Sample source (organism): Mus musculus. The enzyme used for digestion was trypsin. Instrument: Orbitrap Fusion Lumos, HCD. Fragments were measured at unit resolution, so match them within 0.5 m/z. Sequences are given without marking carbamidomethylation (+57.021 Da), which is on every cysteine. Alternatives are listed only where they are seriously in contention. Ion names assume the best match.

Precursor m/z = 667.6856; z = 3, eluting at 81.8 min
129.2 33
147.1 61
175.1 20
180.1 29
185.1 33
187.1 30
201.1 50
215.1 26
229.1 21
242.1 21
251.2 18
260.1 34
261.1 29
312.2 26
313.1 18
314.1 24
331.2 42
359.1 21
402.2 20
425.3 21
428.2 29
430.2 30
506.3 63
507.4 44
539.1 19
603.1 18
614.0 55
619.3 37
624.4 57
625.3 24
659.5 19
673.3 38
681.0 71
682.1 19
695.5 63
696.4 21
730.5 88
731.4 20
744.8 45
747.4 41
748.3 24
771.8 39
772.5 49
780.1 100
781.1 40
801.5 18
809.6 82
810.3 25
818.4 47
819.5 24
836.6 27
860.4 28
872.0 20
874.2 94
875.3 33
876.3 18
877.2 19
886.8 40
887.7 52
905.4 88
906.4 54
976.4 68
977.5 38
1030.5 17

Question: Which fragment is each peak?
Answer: y1+ +R = 175.1, y5+ = 673.3, y8++ +KCD = 539.1, y10++ +GN = 624.4, y11++ +L = 681.0, y12++ +V = 730.5, y13++ +V = 780.1, y14++ +I = 836.6, b2+ +EV = 229.1, b3-H2O+ = 312.2, b4-H2O+ = 425.3, a2+ = 201.1

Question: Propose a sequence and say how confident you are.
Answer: EVTIVVLGNKCDLQEQR 0.99

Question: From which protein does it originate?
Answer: NF-kappa-B inhibitor-interacting Ras-like protein 2 (Nkiras2, Q9CR56), residues 112 to 128.